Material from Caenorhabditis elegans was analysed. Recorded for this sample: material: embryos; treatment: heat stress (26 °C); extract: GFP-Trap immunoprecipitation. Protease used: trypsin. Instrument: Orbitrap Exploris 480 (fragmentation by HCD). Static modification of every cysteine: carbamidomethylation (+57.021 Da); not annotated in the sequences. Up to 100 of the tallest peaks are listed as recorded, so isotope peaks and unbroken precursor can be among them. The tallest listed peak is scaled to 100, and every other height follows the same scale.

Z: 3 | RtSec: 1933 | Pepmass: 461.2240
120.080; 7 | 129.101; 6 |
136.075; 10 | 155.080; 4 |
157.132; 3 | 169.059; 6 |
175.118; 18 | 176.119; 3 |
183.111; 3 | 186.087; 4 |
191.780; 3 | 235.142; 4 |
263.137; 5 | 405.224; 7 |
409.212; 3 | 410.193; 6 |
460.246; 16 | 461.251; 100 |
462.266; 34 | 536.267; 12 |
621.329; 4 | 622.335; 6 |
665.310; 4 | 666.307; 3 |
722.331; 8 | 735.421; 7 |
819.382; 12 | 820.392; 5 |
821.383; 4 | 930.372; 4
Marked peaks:
175.118  y(1) +R
405.224  y(3) +MV
536.267  y(4) +M
665.310  y(5) +E
722.331  y(6) +G
819.382  y(7) +P
410.193  y(7) 2+
263.137  b(2) +VY
235.142  a(2)
155.080  internal-PG
136.075  imm(Y)
820.392  y(7) iso1
Candidate: VYATQPGEMMVR
Probability: 99%
Modified residues: none | Theoretical neutral mass: 1380.6530 Da | Precursor error: -2.0 ppm | Precursor neutral mass: 1380.650 Da | Residues the ladder does not order: V1-Y2, A3-Q5, M10-V11